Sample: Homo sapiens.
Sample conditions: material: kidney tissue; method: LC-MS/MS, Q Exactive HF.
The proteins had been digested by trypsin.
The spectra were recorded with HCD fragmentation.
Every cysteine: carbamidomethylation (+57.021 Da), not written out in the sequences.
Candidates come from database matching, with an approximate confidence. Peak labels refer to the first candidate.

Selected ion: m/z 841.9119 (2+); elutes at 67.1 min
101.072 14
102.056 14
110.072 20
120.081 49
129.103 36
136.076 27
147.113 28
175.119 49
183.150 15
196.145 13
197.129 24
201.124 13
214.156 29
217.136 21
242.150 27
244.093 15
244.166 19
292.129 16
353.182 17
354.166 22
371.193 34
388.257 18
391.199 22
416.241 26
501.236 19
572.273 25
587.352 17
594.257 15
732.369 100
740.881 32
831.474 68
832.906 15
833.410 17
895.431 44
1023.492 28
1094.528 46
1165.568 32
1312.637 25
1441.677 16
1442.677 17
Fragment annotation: 175.119 [y1], 732.369 [y6], 895.431 [y7], 1023.492 [y8], 1094.528 [y9], 1165.568 [y10], 1312.637 [y11], 1441.677 [y12], 242.150 [b2], 371.193 [b3], 353.182 [b3-H2O], 354.166 [b3-NH3], 501.236 [b4-NH3], 572.273 [b5-NH3], 101.072 [a1], 214.156 [a2], 832.906 [prec-H2O^2+], 292.129 [int QY], 102.056 [E immonium], 120.081 [F immonium], 136.076 [Y immonium], 833.410 [prec-H2O^2+ iso1], 1442.677 [y12 iso1]
Peptide call: QLEFAAQYPPTFDR (confident)
Theoretical neutral mass: 1681.8100 Da | Cleavages seen: 8 of 13 | Protein match: Pentatricopeptide repeat-containing protein 1, mitochondrial (PTCD1, O75127) | Residues: 627-640 | Species: Homo sapiens | Order not shown by the fragments: Q1-L2, P9-D13